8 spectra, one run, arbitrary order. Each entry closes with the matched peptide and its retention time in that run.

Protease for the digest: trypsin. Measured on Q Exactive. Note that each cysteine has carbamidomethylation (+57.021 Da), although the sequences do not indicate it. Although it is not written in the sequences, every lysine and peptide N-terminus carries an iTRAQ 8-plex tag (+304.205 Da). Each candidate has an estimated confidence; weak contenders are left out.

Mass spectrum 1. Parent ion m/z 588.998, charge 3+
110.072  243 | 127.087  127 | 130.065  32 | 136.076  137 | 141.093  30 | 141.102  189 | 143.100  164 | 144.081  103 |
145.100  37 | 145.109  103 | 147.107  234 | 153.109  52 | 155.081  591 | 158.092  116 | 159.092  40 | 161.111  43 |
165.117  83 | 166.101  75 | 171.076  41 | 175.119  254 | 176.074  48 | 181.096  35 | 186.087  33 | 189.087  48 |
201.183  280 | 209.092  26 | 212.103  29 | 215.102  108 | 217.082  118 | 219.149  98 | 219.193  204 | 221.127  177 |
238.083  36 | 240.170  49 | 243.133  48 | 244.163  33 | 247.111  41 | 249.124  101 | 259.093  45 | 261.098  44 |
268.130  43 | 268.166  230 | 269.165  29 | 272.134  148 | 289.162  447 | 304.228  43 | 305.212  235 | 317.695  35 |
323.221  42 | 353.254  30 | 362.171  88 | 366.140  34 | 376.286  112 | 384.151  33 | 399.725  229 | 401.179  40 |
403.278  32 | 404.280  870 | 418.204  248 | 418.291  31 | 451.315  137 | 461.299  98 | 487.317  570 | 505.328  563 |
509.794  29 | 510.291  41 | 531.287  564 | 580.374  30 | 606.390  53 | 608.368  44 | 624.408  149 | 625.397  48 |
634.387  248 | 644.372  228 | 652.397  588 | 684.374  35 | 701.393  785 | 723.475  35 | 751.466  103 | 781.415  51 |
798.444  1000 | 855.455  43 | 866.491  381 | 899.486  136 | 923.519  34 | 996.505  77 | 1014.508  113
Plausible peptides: {"VTFVDTPGIIENR": 0.99}
Marked peaks: [(175.12, "y1"), (289.16, "y2"), (418.20, "y3"), (531.29, "y4"), (644.37, "y5"), (701.39, "y6"), (798.44, "y7"), (399.73, "y7++"), (899.49, "y8"), (404.28, "b1"), (505.33, "b2"), (652.40, "b3"), (751.47, "b4"), (866.49, "b5"), (158.09, "y1-NH3"), (272.13, "y2-NH3"), (401.18, "y3-NH3"), (684.37, "y6-NH3"), (781.42, "y7-NH3"), (996.51, "y9-H2O"), (487.32, "b2-H2O"), (634.39, "b3-H2O"), (376.29, "a1"), (624.41, "a3"), (127.09, "int(PG-CO)"), (155.08, "int(PG)"), (189.09, "int(DT-CO)"), (215.10, "int(VD)"), (217.08, "int(DT)"), (221.13, "int(TF-CO)"), (243.13, "int(IE)"), (249.12, "int(TF)"), (268.17, "int(PGI)"), (362.17, "int(FVD)"), (510.29, "int(PGIIE)"), (305.21, "whole tag")]
Recorded at 43.1 min

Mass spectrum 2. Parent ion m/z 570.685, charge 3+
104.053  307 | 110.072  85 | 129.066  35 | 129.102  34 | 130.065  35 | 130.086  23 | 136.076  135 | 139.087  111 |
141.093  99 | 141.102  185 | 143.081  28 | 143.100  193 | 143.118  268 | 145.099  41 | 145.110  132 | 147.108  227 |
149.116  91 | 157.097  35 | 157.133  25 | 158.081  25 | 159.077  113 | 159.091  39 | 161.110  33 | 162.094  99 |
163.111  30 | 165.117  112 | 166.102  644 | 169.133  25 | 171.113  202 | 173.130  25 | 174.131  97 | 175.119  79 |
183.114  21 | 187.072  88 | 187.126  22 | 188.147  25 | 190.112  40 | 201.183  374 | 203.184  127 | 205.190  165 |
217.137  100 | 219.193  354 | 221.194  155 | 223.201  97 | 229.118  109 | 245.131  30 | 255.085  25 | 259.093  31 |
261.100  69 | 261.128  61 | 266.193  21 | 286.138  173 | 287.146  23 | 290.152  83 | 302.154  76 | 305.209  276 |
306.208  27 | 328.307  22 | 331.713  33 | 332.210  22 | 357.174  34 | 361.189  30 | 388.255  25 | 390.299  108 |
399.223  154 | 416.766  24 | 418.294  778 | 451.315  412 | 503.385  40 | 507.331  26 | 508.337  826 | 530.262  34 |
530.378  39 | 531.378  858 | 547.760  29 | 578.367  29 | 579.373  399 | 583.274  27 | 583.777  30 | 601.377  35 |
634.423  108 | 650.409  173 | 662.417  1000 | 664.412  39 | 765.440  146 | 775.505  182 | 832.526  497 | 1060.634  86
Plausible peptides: {"ILMLGLDAAGK": 0.99}
Marked peaks: [(451.32, "y1"), (508.34, "y2"), (579.37, "y3"), (650.41, "y4"), (765.44, "y5"), (418.29, "b1"), (531.38, "b2"), (662.42, "b3"), (775.51, "b4"), (832.53, "b5"), (1060.63, "b7"), (390.30, "a1"), (503.39, "a2"), (634.42, "a3"), (129.07, "int(AG)"), (143.08, "int(AA)"), (143.12, "int(LG-CO)"), (159.08, "int(DA-CO)"), (171.11, "int(LG)"), (187.07, "int(DA)"), (217.14, "int(LM-CO)"), (229.12, "int(LD)"), (245.13, "int(LM)"), (286.14, "int(GLD)"), (302.15, "int(MLG)"), (357.17, "int(GLDA)"), (399.22, "int(LGLD)"), (104.05, "Imm-M"), (305.21, "whole tag")]
Recorded at 56.2 min

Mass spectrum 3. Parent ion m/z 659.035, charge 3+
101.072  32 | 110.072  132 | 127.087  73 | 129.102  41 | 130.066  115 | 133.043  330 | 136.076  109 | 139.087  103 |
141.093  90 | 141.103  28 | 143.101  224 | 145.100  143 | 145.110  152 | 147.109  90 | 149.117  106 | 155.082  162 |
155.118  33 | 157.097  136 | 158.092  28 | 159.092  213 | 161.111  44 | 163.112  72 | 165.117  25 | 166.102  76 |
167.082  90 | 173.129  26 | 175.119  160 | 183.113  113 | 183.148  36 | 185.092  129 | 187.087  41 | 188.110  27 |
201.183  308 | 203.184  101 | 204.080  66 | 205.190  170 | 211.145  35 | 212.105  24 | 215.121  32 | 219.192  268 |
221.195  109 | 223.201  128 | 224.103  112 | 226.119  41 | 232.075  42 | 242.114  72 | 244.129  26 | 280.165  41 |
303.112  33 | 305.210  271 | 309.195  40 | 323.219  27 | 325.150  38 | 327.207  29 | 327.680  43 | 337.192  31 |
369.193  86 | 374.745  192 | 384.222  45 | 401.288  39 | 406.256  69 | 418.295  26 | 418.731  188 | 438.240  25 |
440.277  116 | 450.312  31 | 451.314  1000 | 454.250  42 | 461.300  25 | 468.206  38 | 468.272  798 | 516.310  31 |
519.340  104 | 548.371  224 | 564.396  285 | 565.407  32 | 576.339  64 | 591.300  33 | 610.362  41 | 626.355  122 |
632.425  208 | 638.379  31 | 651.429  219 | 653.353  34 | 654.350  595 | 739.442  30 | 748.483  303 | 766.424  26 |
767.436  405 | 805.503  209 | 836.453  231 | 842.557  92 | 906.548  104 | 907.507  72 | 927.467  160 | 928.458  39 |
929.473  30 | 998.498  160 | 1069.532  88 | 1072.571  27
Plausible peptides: {"YWLCAATGPSIK": 0.99}
Marked peaks: [(451.31, "y1"), (564.40, "y2"), (651.43, "y3"), (748.48, "y4"), (374.75, "y4++"), (805.50, "y5"), (906.55, "y6"), (468.27, "b1"), (654.35, "b2"), (767.44, "b3"), (927.47, "b4"), (998.50, "b5"), (1069.53, "b6"), (440.28, "a1"), (626.36, "a2"), (739.44, "a3"), (653.35, "prec-NH3+++"), (127.09, "int(GP-CO)"), (155.08, "int(GP)"), (157.10, "int(PS-CO)"), (167.08, "int(PS-H2O)"), (185.09, "int(PS)"), (204.08, "int(CA-CO)"), (232.08, "int(CA)"), (244.13, "int(AAT)"), (303.11, "int(CAA)"), (133.04, "Imm-C(cam)"), (136.08, "Imm-Y"), (159.09, "Imm-W"), (305.21, "whole tag")]
Recorded at 44.5 min

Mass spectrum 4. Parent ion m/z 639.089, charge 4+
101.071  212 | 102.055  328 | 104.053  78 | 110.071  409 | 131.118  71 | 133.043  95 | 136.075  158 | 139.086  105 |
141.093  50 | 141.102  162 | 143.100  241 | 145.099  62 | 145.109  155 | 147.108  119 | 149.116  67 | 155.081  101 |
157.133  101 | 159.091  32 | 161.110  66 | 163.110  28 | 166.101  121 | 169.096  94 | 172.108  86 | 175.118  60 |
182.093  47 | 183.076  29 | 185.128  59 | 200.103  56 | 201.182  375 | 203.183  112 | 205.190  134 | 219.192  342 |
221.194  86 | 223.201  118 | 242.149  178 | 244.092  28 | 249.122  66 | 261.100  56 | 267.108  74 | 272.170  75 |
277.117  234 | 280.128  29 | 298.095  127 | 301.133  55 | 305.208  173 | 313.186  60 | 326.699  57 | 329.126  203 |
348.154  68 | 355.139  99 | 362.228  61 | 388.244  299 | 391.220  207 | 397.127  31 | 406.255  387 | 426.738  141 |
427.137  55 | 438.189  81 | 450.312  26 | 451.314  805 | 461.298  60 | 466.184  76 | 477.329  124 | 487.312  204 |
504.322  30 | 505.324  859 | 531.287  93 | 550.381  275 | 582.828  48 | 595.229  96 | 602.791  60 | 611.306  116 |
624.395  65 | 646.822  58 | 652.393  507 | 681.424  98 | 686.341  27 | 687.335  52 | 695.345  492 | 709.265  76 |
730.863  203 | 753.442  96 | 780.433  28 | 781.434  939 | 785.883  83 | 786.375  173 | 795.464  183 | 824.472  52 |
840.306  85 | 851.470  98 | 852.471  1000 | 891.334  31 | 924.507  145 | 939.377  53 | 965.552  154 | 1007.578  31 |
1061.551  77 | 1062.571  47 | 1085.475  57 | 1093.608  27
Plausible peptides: {"TVFEALQAPACHENMVK": 0.99}
Marked peaks: [(451.31, "y1"), (550.38, "y2"), (681.42, "y3"), (795.46, "y4"), (924.51, "y5"), (1061.55, "y6"), (531.29, "y6++"), (611.31, "y7++"), (646.82, "y8++"), (695.35, "y9++"), (730.86, "y10++"), (406.26, "b1"), (505.32, "b2"), (652.39, "b3"), (781.43, "b4"), (852.47, "b5"), (965.55, "b6"), (1093.61, "b7"), (602.79, "y7-NH3++"), (686.34, "y9-H2O++"), (785.88, "y11-H2O++"), (786.38, "y11-NH3++"), (487.31, "b2-H2O"), (477.33, "a2"), (624.40, "a3"), (753.44, "a4"), (824.47, "a5"), (141.10, "int(AP-CO)"), (157.13, "int(AL-CO)"), (169.10, "int(AP)"), (172.11, "int(QA-CO)"), (185.13, "int(AL)"), (200.10, "int(QA)"), (242.15, "int(LQ)"), (244.09, "int(EN)"), (249.12, "int(FE-CO)"), (267.11, "int(HE)"), (277.12, "int(FE)"), (298.10, "int(CH)"), (313.19, "int(ALQ)"), (329.13, "int(PAC)"), (348.15, "int(FEA)"), (427.14, "int(CHE)"), (466.18, "int(PACH)"), (595.23, "int(PACHE)"), (709.27, "int(PACHEN)"), (101.07, "Imm-Q"), (102.06, "Imm-E"), (104.05, "Imm-M"), (110.07, "Imm-H"), (133.04, "Imm-C(cam)"), (305.21, "whole tag")]
Recorded at 42.2 min

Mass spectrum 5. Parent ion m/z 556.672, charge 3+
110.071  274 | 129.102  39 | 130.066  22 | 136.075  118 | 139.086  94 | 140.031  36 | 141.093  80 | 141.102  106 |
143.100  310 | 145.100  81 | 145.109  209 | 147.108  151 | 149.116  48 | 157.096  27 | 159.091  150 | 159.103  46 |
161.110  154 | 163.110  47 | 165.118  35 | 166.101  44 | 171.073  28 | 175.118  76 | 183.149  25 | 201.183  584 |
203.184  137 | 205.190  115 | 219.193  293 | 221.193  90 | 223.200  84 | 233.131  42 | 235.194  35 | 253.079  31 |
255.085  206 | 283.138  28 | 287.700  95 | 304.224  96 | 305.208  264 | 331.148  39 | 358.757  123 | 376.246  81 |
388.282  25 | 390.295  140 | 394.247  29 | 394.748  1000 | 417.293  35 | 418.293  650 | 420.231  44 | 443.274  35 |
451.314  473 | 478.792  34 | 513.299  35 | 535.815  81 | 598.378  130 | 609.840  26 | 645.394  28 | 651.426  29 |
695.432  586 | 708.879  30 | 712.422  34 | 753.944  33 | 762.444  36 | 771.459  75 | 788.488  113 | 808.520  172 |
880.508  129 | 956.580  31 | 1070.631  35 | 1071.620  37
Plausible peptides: {"LRVDPANFK": 0.99}
Marked peaks: [(451.31, "y1"), (598.38, "y2"), (712.42, "y3"), (880.51, "y5"), (418.29, "b1"), (287.70, "b2++"), (788.49, "b4"), (394.75, "b4++"), (443.27, "b5++"), (956.58, "b6"), (478.79, "b6++"), (1070.63, "b7"), (535.82, "b7++"), (771.46, "b4-NH3"), (390.30, "a1"), (283.14, "int(PAN)"), (305.21, "whole tag")]
Recorded at 27.1 min

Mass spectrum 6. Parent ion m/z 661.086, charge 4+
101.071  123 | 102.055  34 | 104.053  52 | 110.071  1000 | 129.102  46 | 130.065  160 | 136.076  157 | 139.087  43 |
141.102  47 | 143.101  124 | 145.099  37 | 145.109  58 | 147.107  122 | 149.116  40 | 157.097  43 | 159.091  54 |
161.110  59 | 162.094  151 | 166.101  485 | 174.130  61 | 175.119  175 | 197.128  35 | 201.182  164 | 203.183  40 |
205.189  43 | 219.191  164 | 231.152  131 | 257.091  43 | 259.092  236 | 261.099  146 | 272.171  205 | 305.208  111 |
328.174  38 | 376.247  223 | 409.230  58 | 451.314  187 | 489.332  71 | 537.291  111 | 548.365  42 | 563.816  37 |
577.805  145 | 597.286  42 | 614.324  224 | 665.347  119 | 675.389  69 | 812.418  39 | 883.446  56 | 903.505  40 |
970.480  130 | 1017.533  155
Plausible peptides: {"AIEEGVNHMWTVSAFQQHPR": 0.99}
Marked peaks: [(175.12, "y1"), (272.17, "y2"), (409.23, "y3"), (537.29, "y4"), (665.35, "y5"), (812.42, "y6"), (883.45, "y7"), (970.48, "y8"), (376.25, "b1"), (489.33, "b2"), (903.51, "b6"), (1017.53, "b7"), (577.81, "b8++"), (129.10, "int(GV-CO)"), (157.10, "int(GV)"), (259.09, "int(EE)"), (101.07, "Imm-Q"), (102.06, "Imm-E"), (104.05, "Imm-M"), (110.07, "Imm-H"), (159.09, "Imm-W")]
Recorded at 49.4 min

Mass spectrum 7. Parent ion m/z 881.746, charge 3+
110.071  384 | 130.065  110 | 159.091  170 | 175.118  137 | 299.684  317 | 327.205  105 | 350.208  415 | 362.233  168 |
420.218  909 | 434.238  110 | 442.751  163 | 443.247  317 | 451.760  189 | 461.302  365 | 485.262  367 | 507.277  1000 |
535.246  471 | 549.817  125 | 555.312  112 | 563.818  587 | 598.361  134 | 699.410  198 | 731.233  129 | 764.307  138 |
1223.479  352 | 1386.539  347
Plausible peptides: {"GVHTWQLMYGCELNDDGSTR": 0.99}
Marked peaks: [(175.12, "y1"), (420.22, "y4"), (535.25, "y5"), (764.31, "y7"), (1223.48, "y11"), (1386.54, "y12"), (362.23, "b1"), (461.30, "b2"), (598.36, "b3"), (299.68, "b3++"), (699.41, "b4"), (350.21, "b4++"), (443.25, "b5++"), (507.28, "b6++"), (563.82, "b7++"), (434.24, "b5-H2O++"), (110.07, "Imm-H"), (159.09, "Imm-W")]
Recorded at 43.1 min

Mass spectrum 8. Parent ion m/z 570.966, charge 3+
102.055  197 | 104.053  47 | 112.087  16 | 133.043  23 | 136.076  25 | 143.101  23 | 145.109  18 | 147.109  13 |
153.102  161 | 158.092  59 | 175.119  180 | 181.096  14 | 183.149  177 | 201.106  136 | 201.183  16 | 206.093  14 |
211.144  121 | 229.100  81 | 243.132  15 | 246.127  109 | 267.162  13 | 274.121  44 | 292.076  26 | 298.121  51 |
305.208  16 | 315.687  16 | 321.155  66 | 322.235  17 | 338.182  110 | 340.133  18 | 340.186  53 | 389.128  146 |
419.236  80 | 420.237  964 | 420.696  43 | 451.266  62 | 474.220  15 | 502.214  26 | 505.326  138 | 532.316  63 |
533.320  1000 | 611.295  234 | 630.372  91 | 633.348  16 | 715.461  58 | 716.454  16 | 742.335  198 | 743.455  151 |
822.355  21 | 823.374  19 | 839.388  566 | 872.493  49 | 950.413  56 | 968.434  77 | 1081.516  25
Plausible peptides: {"DLPLEPMCIYR": 0.99}
Marked peaks: [(175.12, "y1"), (338.18, "y2"), (451.27, "y3"), (611.30, "y4"), (742.34, "y5"), (839.39, "y6"), (968.43, "y7"), (1081.52, "y8"), (420.24, "b1"), (533.32, "b2"), (630.37, "b3"), (743.46, "b4"), (872.49, "b5"), (158.09, "y1-NH3"), (321.16, "y2-NH3"), (822.36, "y6-NH3"), (950.41, "y7-H2O"), (505.33, "a2"), (715.46, "a4"), (183.15, "int(LP-CO)"), (201.11, "int(PM-CO)"), (211.14, "int(LP)"), (229.10, "int(PM)"), (243.13, "int(LE)"), (246.13, "int(CI-CO)"), (274.12, "int(CI)"), (292.08, "int(MC)"), (340.19, "int(PLE)"), (389.13, "int(PMC)"), (502.21, "int(PMCI)"), (102.06, "Imm-E"), (104.05, "Imm-M"), (112.09, "Imm-R-NH3"), (133.04, "Imm-C(cam)"), (136.08, "Imm-Y")]
Recorded at 48.8 min